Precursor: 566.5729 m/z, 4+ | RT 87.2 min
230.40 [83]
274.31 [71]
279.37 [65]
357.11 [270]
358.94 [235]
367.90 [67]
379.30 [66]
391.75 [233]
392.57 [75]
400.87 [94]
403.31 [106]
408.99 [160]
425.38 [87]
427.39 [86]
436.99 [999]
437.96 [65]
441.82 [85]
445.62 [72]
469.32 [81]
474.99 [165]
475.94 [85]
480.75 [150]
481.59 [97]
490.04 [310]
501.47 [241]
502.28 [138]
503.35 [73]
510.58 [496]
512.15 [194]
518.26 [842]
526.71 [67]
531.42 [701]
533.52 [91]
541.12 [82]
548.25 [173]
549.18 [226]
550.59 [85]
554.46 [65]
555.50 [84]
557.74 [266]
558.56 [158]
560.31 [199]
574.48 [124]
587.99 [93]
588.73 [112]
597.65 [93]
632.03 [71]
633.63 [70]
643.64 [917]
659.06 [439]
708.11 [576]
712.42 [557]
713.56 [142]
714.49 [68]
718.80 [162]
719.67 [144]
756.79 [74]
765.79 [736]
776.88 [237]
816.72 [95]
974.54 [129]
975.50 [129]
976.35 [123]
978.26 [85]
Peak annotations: 274.31 -> y2, 403.31 -> y3, 712.42 -> y6, 643.64 -> y9²⁺, 708.11 -> y10²⁺, 765.79 -> y11²⁺, 510.58 -> y11³⁺, 659.06 -> y13³⁺, 367.90 -> b5²⁺, 425.38 -> b6²⁺, 490.04 -> b7²⁺, 533.52 -> b8²⁺, 776.88 -> b10²⁺, 518.26 -> b10³⁺, 550.59 -> b11³⁺, 713.56 -> y6+i
Possible identities:
- AAFSK[TMT6plex]DESK[TMT6plex]EPIVEVR, near certain, 99%
Mods: a TMT 6/10/11-plex tag on K5 and a TMT 6/10/11-plex tag on K9; Molecular formula: C95[13C]8H169N23[15N]2O31; Error: -0.0 ppm; Matched intensity: 44%; Protein: Neural cell adhesion molecule 1 (Ncam1, P13595); Taxon: Mus musculus; Precursor neutral mass: 2262.262 Da

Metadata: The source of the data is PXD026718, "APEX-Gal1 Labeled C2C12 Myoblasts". Material from Mus musculus was analysed. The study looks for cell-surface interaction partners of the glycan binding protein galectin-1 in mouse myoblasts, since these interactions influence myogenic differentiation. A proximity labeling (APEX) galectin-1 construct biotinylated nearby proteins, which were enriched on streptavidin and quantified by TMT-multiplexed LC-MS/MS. Experimental condition: strain: C2C12; material: myoblast cells; treatment: APEX-galectin-1 proximity labeling; extract: streptavidin enrichment of biotinylated proteins. Cleavage enzyme: trypsin. The mass spectrometer used was Orbitrap Fusion, with CID as the fragmentation method. Fragment tolerance: 0.5 m/z.